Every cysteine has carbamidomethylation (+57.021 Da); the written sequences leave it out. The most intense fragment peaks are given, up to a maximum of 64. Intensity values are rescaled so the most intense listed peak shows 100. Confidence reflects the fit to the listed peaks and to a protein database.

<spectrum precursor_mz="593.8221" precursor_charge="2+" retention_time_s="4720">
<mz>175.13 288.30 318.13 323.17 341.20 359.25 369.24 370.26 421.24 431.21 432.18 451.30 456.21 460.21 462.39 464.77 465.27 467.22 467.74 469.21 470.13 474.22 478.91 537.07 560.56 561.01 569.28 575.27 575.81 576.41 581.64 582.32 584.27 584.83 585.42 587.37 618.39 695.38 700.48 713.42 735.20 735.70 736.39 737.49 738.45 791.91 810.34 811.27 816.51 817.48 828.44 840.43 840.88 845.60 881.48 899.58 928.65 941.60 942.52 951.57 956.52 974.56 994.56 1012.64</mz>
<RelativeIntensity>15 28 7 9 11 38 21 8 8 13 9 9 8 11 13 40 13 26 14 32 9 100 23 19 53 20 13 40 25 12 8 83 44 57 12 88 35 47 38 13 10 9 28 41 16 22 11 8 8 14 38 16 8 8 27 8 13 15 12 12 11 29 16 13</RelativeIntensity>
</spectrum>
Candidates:
1) ETQQLLDALR (0.99)
PTMs: none; Elemental formula: C50H87N15O18; Calculated mass: 1185.6354 Da; Explained intensity: 48%; Backbone bonds with an ion: 7 of 9; Taxon: Prymnesium parvum; Observed mass: 1185.630 Da; Order taken from the database: E1-T2
Fragment annotation: y1 = 175.13, y2 = 288.30, b3-H2O = 341.20, y3 = 359.25, y4-H2O = 456.21, b4-H2O = 469.21, y4 = 474.22, y8^2 = 478.91, b5-H2O = 582.32, parent-H2O^2 = 584.83, y5 = 587.37, b6-H2O = 695.38, y6 = 700.48, b6 = 713.42, b7-H2O = 810.34, y7 or b7 = 828.44, b8-H2O = 881.48, b8 = 899.58, y8 = 956.52, b9-H2O = 994.56, b9 = 1012.64

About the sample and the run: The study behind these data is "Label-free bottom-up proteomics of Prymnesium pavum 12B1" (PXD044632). The origin of the sample is Prymnesium parvum. Sample details: strain: 12B1; material: lyophilized cell pellet; extract: tryptic peptides (urea/SDS lysate). Cleaved with trypsin. Instrument: Orbitrap Fusion; fragmentation: CID. Fragments were measured at unit resolution, so match them within 0.5 m/z.